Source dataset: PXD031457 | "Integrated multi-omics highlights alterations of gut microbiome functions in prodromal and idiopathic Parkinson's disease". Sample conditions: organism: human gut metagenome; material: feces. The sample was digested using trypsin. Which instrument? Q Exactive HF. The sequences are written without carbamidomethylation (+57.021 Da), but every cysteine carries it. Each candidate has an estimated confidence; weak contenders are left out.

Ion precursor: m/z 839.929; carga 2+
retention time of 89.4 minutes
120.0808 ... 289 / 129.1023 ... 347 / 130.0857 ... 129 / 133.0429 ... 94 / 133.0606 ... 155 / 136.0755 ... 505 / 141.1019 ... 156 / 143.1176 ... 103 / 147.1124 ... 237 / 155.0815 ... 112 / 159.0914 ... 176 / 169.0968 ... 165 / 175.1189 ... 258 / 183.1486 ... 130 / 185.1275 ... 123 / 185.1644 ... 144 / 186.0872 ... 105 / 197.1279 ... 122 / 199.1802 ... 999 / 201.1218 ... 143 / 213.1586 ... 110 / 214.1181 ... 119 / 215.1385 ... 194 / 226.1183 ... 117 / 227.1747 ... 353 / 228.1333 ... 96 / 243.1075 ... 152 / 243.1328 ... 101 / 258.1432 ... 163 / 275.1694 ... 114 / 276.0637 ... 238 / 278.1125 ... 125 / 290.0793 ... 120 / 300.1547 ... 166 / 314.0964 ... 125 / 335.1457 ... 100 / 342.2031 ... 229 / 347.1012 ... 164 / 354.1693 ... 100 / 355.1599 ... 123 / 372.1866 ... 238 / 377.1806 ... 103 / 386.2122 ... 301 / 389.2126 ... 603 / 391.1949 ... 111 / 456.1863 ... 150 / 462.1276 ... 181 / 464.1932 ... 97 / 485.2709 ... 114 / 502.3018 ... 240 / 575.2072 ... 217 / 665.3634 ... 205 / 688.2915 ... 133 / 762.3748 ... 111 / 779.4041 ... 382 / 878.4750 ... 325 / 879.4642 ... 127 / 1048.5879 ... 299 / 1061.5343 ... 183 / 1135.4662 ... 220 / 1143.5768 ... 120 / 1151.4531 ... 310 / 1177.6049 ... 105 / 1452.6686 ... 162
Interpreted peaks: y1 +K (147.1124); y2 +Q (275.1694); y3 +N (389.2126); y4 +I (502.3018); y5 +Y (665.3634); y6 +N (779.4041); y7 +V (878.4750); y9 +GL (1048.5879); y10 +E (1177.6049); y12 +DC (1452.6686); b2 +II (227.1747); b3 +D (342.2031); b6 +CEG (688.2915); y1-H2O (129.1023); y1-NH3 (130.0857); y2-NH3 (258.1432); y3-NH3 (372.1866); y4-NH3 (485.2709); y6-NH3 (762.3748); a2 (199.1802); int. LV-CO (185.1644); int. LV (213.1586); int. VN (214.1181); int. IN (228.1333); int. NQ (243.1075); int. DC (276.0637); int. NY (278.1125); int. CE (290.0793); int. EGL (300.1547); int. CEG (347.1012); int. VNY (377.1806); int. NYI (391.1949); int. DCEG (462.1276); immonium C(cam) (133.0429); immonium Y (136.0755)
Putative IDs:
1. IIDCEGLVNYINQK, 99%
PTMs: only the fixed ones
Molecular formula: C73H119N19O24S
Calculated mass: 1677.8396 Da
Intensity explained: 63%
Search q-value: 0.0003
Stretches of unproven order: none